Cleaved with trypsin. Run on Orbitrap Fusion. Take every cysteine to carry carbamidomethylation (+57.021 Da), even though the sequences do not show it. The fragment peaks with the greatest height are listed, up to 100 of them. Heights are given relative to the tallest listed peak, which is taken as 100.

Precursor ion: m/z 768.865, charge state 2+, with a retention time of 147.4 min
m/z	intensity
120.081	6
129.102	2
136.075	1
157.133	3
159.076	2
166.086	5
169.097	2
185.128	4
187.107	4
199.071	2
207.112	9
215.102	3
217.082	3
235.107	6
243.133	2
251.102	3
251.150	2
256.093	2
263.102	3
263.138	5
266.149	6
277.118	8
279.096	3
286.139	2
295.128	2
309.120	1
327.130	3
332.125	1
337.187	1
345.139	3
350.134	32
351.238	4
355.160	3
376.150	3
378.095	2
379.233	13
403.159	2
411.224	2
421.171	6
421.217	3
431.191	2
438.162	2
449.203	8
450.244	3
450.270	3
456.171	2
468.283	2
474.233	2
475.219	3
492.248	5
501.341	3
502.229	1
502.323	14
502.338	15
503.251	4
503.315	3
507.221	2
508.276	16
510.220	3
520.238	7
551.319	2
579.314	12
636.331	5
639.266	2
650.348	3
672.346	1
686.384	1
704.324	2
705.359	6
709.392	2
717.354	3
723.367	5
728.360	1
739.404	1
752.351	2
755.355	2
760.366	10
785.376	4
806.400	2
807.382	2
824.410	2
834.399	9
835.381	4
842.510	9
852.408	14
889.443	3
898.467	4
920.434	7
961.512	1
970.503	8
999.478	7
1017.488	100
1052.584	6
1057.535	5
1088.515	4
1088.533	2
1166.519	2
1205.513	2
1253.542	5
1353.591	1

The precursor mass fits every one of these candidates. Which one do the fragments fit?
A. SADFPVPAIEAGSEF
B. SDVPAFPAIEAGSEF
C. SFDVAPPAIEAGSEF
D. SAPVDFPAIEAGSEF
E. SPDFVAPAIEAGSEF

C

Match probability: 99%
Assigned peaks: 1017.488 = y10, 350.134 = b3, 508.276 = int(PPAIE), 379.233 = int(PPAI), 579.314 = int(PPAIEA), 207.112 = a2, 449.203 = b4, 277.118 = y2-H2O, 520.238 = b5, 999.478 = y10-H2O, 920.434 = y9, 266.149 = int(APP), 421.171 = y4-H2O, 235.107 = b2, 120.081 = imm F, 166.086 = y1, 492.248 = a5, 187.107 = int(DV-CO), 185.128 = int(AI), 898.467 = b9, 785.376 = b8, 263.102 = int(FD), 510.220 = y5, 215.102 = int(DV), 157.133 = int(AI-CO), 217.082 = int(SE), 345.139 = int(EAGS), 199.071 = int(SE-H2O), 243.133 = int(IE), 286.139 = int(DVA), 639.266 = y6, 752.351 = y7, 169.097 = int(AP), 411.224 = int(PAIE), 431.191 = b4-H2O, 1088.533 = y11, 295.128 = y2, 502.229 = b5-H2O, 337.187 = int(APPA), 332.125 = b3-H2O